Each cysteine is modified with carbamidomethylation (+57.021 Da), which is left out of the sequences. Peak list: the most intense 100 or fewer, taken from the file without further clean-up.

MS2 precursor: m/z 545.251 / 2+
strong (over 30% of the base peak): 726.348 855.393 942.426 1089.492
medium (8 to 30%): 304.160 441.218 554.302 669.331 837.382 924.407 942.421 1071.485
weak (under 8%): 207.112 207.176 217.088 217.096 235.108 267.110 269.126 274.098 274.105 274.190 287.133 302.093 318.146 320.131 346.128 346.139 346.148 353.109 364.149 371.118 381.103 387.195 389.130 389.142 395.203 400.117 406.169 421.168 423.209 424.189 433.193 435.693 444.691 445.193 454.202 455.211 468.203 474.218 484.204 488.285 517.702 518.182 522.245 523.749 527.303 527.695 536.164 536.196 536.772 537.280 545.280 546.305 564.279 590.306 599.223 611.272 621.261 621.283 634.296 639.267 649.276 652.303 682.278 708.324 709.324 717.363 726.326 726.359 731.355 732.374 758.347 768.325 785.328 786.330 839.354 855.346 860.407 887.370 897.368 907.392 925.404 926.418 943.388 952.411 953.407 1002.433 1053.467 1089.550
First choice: FSEGDIHER (prob. 0.99)
PTMs: none; Chemical formula: C46H68N14O17; Share of listed intensity explained: 76%; Cleavages seen: 7 of 8; Protein match: Polyphosphate kinase-2-related domain-containing protein (Amuc_0478, B2UNU6); Species: Akkermansia muciniphila; Neutral mass: 1088.487 Da; Stretches of unproven order: E8-R9
Peak assignments: 1089.492 parent, 942.426 y8, 855.393 y7, 726.348 y6, 837.382 y7-H2O, 554.302 y4, 441.218 y3, 669.331 y5, 304.160 y2, 924.407 y8-H2O, 536.196 b5, 346.139 b3-H2O, 925.404 y8-H2O isotope, 424.189 y3-NH3, 207.112 a2, 267.110 internal HE, 621.283 a6, 768.325 b7-H2O, 217.096 b2-H2O, 518.182 b5-H2O, 537.280 y4-NH3, 235.108 b2, 364.149 b3, 423.209 y3-H2O, 389.130 internal SEGD, 897.368 b8-H2O, 649.276 b6, 287.133 y2-NH3, 421.168 b4, 652.303 y5-NH3

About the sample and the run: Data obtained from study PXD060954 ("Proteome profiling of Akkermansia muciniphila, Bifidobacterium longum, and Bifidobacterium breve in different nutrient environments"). Taxonomy: Akkermansia muciniphila ATCC BAA-835. Recorded for this sample: strain: ATCC BAA-835; treatment: monoculture; medium: BHI base medium; material: cell pellet; time: 24 h. The protein sample was treated with trypsin for digestion. Acquisition instrument: timsTOF Pro.